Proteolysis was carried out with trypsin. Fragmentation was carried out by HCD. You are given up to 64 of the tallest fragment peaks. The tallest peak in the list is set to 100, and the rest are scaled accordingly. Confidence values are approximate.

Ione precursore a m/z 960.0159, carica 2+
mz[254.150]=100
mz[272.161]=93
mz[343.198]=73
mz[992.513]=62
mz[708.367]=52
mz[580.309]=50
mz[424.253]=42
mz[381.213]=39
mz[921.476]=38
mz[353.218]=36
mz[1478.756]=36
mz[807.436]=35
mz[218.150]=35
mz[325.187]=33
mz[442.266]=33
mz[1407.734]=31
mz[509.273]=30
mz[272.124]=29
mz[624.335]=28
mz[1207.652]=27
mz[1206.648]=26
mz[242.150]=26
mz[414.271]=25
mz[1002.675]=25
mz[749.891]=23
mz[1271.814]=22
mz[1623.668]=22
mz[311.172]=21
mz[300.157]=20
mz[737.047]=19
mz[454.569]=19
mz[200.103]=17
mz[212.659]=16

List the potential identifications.
ASIAVAEATLANVQAQYAK
Estimated confidence: 0.99

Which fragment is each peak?
ion	m/z
b3-H2O	254.150
b3	272.161
b4	343.198
y9	992.513
y6	708.367
y5	580.309
b5-H2O	424.253
y3	381.213
y8	921.476
y7	807.436
y2	218.150
b4-H2O	325.187
b5	442.266
y4	509.273
int AEA	272.124
b7-H2O	624.335
y11 M+1	1207.652
y11	1206.648
int AVA	242.150
a5	414.271
int VAE	300.157
int QA	200.103

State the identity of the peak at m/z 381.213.
What appears at m/z 381.213 is y3, namely the last 3 residues (YAK), charge 1+.